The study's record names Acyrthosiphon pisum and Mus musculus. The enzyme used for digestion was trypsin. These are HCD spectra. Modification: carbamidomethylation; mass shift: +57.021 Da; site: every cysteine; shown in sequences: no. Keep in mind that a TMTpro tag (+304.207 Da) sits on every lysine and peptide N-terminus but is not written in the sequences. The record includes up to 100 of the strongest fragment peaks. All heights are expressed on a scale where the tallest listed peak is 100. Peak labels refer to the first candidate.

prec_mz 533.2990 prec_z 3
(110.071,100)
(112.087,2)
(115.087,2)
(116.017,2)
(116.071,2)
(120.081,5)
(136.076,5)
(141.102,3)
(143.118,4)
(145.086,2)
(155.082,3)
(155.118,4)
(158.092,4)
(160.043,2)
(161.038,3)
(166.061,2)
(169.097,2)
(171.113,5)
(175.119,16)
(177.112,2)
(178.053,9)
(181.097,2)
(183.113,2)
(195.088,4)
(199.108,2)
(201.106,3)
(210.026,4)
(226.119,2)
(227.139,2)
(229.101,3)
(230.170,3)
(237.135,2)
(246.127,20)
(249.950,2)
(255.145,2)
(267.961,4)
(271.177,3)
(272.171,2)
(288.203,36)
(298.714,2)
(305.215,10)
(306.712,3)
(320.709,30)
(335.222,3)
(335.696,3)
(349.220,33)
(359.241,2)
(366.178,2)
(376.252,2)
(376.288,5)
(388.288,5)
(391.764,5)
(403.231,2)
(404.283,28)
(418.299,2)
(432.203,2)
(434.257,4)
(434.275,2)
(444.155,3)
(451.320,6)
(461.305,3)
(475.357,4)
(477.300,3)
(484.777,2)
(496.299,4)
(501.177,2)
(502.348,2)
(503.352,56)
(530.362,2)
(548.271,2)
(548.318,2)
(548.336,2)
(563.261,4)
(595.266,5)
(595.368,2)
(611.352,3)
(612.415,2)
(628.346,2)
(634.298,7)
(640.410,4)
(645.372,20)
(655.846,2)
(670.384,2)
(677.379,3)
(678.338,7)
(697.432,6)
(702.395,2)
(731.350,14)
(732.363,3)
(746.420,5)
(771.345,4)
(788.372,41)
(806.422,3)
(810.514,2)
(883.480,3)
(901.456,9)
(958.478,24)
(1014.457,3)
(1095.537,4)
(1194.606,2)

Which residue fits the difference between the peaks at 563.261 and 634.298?
For a gap of 71.037, the match is alanine (A), with residue mass 71.037.

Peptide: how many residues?
Residue count: 12.

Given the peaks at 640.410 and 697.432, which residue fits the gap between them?
Gap 57.022: glycine (G), residue mass 57.021.

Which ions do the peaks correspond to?
mz,ion
175.119,y1 +R
288.203,y2 +L
403.231,y3 +D
563.261,y4 +C
634.298,y5 +A
731.350,y6 +P
366.178,y6²⁺
788.372,y7 +G
901.456,y8 +I
958.478,y9 +G
1095.537,y10 +H
548.271,y10²⁺
1194.606,y11 +V
404.283,b1 +V
503.352,b2 +V
640.410,b3 +H
320.709,b3²⁺
697.432,b4 +G
349.220,b4²⁺
810.514,b5 +I
434.275,b6²⁺ +G
655.846,b10²⁺
158.092,y1-NH3
271.177,y2-NH3
771.345,y7-NH3
376.288,a1
475.357,a2
612.415,a3
141.102,internal PA-CO
143.118,internal GI-CO
155.082,internal GP
169.097,internal PA
171.113,internal GI
195.088,internal HG
226.119,internal GPA
237.135,internal VH
444.155,internal PACD
110.071,imm. H
112.087,imm. R-NH3
305.215,cleaved tag

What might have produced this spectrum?
VVHGIGPACDLR [99%]

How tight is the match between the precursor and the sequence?
Calculated m/z: 533.2983; error: +1.3 ppm.